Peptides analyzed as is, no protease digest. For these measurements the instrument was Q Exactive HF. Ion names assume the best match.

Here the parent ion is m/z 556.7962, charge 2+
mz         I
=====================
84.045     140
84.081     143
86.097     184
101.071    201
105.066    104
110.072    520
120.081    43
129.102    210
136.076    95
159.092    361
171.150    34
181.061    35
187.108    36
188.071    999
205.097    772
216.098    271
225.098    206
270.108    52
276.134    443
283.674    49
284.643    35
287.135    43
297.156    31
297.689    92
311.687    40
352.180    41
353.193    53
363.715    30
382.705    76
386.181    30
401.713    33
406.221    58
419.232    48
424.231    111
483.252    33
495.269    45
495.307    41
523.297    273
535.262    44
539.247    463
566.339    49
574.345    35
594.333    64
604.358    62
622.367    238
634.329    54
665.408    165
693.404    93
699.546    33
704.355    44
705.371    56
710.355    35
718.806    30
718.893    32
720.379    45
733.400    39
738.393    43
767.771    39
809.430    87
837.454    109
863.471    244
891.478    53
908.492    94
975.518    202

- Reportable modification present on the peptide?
  No, none.

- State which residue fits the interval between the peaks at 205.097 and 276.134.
  The gap comes to 71.037. The residue that fits is alanine (A), residue mass 71.037.

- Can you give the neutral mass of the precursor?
  1111.578 Da, where the mass equals 2 times (m/z − 1.00728).

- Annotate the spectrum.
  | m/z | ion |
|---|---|
| 205.097 | y1 |
| 276.134 | y2 |
| 975.518 | y9 |
| 225.098 | b2 |
| 353.193 | b3 |
| 424.231 | b4 |
| 523.297 | b5 |
| 622.367 | b6 |
| 311.687 | b6²⁺ |
| 837.454 | b8 |
| 419.232 | b8²⁺ |
| 908.492 | b9 |
| 386.181 | y3-H2O |
| 406.221 | b4-H2O |
| 604.358 | b6-H2O |
| 495.307 | a5 |
| 187.108 | VS internal |
| 216.098 | SQ internal |
| 287.135 | SQA internal |
| 84.045 | imm. Q-NH3 |
| 84.081 | imm. K-NH3 |
| 101.071 | imm. Q |
| 110.072 | imm. H |
| 159.092 | imm. W |

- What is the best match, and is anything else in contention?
  HSKAVVSQAW
Confidence in the match: 99%

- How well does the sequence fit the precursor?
  The calculated m/z equals 556.7960; accordingly, the error equals +0.4 ppm.